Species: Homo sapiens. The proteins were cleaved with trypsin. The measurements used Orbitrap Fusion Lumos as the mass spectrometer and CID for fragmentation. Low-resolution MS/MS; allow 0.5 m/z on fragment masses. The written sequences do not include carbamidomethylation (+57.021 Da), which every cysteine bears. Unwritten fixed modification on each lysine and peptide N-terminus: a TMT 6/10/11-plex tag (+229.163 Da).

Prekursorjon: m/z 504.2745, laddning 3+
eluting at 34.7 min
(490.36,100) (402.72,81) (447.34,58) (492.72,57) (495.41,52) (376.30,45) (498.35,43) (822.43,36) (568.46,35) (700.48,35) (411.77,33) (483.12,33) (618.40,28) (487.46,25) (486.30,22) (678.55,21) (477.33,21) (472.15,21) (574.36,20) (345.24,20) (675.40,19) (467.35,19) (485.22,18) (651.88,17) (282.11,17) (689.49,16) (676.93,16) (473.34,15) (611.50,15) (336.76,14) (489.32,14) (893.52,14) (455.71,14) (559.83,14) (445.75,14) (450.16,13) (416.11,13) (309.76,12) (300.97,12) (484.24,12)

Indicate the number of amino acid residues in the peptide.
Residue count: 9.

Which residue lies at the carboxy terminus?
Lysine, symbol K.

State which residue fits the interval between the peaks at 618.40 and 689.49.
For a gap of 71.09, the match is alanine (A), with residue mass 71.04.

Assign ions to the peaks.
376.30 is y1+, 490.36 is y2+, 618.40 is y3+, 309.76 is y3++, 689.49 is y4+, 345.24 is y4++, 574.36 is b3+, 675.40 is b4+, 822.43 is b5+, 411.77 is b5++, 893.52 is b6+, 447.34 is b6++, 568.46 is b8++, 402.72 is b5-H2O++, 498.35 is prec-H2O+++

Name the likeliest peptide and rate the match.
TGWTM[+15.9949]AQNK
Conf.: near certain, 99%
Competing matches: none

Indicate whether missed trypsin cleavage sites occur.
The peptide contains none.

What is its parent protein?
KAT8 regulatory NSL complex subunit 3 (KANSL3, Q9P2N6), residues 130 to 138.